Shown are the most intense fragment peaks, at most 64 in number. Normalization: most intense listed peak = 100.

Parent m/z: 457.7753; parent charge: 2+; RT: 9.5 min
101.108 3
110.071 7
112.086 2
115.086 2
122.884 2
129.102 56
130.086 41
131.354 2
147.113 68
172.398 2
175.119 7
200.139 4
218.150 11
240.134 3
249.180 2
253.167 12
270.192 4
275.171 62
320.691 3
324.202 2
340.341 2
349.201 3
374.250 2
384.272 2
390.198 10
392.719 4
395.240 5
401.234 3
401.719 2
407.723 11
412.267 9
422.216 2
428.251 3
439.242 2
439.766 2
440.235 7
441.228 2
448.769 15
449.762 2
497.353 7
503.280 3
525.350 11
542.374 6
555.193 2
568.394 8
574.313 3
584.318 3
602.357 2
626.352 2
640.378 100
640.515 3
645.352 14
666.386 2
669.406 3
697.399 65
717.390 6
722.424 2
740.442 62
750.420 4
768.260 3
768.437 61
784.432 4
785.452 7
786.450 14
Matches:
1. LRAAIDGAK, 0.99
Mods: none
Chemical formula: C39H71N13O12
Mass error: +1.7 ppm
Share of listed intensity explained: 84%
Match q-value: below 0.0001
Protein match: Probable transcriptional regulatory protein Amuc_0709 (Amuc_0709, B2UQ11)
Organism: Akkermansia muciniphila
Neutral mass: 913.536 Da
Order not shown by the fragments: none
What each peak is: 101.108 imm(K), 112.086 imm(R-NH3), 129.102 y1-H2O, 130.086 y1-NH3, 147.113 y1, 200.139 y2-H2O, 218.150 y2, 253.167 b2-NH3, 270.192 b2, 275.171 y3, 320.691 b6 2+, 324.202 b3-NH3, 349.201 b7 2+, 384.272 a4, 390.198 y4, 392.719 y8-NH3 2+, 395.240 b4-NH3, 401.234 y8 2+, 412.267 b4, 448.769 precursor-H2O 2+, 497.353 a5, 503.280 y5, 525.350 b5, 574.313 y6, 640.378 b6, 645.352 y7, 669.406 a7, 697.399 b7, 740.442 a8, 750.420 b8-H2O, 768.437 b8, 784.432 y8-NH3

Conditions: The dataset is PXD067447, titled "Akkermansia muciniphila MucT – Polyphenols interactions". The sample derives from Akkermansia muciniphila ATCC BAA-835. For digestion, trypsin was used. Spectra were recorded on Orbitrap Exploris 480 using HCD fragmentation.